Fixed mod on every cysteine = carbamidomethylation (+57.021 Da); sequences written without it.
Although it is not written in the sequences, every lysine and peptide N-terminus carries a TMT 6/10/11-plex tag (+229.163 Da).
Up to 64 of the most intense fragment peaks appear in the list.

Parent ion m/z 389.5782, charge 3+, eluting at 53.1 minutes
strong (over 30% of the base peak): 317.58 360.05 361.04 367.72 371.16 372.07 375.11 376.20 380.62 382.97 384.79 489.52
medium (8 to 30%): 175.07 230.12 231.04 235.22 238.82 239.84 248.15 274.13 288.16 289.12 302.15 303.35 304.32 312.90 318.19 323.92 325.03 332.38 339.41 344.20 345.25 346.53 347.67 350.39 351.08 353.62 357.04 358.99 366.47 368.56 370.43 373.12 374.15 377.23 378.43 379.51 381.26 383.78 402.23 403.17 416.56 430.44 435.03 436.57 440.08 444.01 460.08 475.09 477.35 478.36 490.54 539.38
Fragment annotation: 175.07 -> y1 +R | 288.16 -> y2 +L | 312.90 -> y5++ +AQH | 372.07 -> b5++
Sequence: LSLAQHLR
Certainty: 50%
Also possible: another sequence or form - 50%

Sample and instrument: The sample material stems from Homo sapiens. The sample: fraction: 18. enzyme=trypsin. Instrument: Orbitrap Fusion Lumos; fragmentation: CID. MS2 resolution: low (0.5 m/z tolerance).